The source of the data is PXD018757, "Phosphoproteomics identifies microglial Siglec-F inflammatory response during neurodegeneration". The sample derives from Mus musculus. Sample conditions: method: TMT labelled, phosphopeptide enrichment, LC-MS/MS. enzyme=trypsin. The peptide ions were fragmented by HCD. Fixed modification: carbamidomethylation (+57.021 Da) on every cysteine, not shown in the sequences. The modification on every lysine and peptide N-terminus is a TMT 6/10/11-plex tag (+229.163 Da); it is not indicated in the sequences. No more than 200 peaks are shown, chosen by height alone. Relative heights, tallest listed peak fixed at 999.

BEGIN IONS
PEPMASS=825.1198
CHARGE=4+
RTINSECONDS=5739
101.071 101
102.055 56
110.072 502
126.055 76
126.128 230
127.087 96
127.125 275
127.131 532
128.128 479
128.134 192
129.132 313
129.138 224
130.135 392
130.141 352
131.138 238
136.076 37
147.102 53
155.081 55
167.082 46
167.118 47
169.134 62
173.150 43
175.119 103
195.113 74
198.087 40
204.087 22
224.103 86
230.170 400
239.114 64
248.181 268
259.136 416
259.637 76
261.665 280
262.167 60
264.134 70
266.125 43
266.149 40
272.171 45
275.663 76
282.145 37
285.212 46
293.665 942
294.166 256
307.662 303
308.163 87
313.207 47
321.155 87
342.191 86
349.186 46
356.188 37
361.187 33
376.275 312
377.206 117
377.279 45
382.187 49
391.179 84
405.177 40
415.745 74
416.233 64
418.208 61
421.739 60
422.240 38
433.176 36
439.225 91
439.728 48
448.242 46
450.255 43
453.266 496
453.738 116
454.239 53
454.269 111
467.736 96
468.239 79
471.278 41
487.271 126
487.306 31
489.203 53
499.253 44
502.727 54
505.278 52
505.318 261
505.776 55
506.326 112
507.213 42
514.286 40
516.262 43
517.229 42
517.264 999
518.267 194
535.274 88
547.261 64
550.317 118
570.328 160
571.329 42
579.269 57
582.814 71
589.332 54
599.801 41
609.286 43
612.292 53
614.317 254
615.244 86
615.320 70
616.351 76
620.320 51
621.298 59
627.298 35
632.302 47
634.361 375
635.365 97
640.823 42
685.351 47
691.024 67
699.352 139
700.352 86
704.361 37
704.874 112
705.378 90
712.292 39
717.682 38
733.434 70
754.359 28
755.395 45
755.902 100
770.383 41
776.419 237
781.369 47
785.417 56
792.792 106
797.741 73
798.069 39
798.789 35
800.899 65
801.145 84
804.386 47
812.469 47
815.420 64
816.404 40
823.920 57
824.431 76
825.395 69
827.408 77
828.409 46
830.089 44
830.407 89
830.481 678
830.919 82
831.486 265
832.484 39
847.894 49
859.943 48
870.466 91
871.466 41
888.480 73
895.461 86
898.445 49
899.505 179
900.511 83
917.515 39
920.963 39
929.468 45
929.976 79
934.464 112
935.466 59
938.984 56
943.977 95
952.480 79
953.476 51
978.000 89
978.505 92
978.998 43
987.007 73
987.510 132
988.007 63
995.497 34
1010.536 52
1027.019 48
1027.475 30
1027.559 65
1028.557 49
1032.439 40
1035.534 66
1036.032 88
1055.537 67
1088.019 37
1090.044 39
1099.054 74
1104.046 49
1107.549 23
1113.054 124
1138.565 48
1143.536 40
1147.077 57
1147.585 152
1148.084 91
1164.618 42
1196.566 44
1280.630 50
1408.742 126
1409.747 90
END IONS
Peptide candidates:
#1 M[Oxidation]AS[Phospho]PPPS[Phospho]GPPSAAHTPFHQS[Phospho]PVEEK 0.35
#2 M[Oxidation]AS[Phospho]PPPSGPPS[Phospho]AAHTPFHQS[Phospho]PVEEK 0.35
#3 M[Oxidation]AS[Phospho]PPPSGPPSAAHT[Phospho]PFHQS[Phospho]PVEEK 0.30
Positional isomers that this scan does not fully resolve.
Protein match: Microtubule-associated protein 1A (Map1a, Q9QYR6); Location: 989-1013; Organism: Mus musculus; Neutral mass: 3296.450 Da
Matched peaks for the leading candidate:
ion	m/z
Q immonium	101.071
E immonium	102.055
H immonium	110.072
reporter ion	126.128
reporter ion	127.125
reporter ion	127.131
reporter ion	128.128
reporter ion	128.134
reporter ion	129.132
reporter ion	129.138
reporter ion	130.135
reporter ion	130.141
reporter ion	131.138
cleaved tag	230.170
internal-PPS-H2O	264.134
internal-PPS	282.145
y1+	376.275
b1+	377.206
y1+ iso1	377.279
internal-PFH	382.187
y5++	415.745
b2+	448.242
y6-H3PO4++	450.255
y2-H2O+	487.306
y2+	505.318
y2+ iso1	506.326
y7-H3PO4++	514.286
b3-H3PO4+	517.264
b3-H3PO4+ iso1	518.267
y8-H3PO4++	582.814
b4-H3PO4+	614.317
b3+	615.244
b4-H3PO4+ iso1	615.320
y3-H2O+	616.351
y3+	634.361
y3+ iso1	635.365
y10-H3PO4++	704.874
y10-H3PO4++ iso1	705.378
b4+	712.292
y4+	733.434
y11-H3PO4++	755.395
y11++	804.386
y5-H2O+	812.469
y5+	830.481
y5+ iso1	831.486
y5+ iso2	832.484
y6-H3PO4+	899.505
y6-H3PO4+ iso1	900.511
y16-H3PO4++	987.007
y16-H3PO4++ iso1	987.510
y16-H3PO4++ iso2	988.007
y16-NH3++	1027.475
y7-H3PO4+	1027.559
y7-H3PO4+ iso1	1028.557
b8-H3PO4+	1032.439
y17-H3PO4++	1035.534
y17-H3PO4++ iso1	1036.032
y8-H3PO4+	1164.618
y10-H3PO4+	1408.742
y10-H3PO4+ iso1	1409.747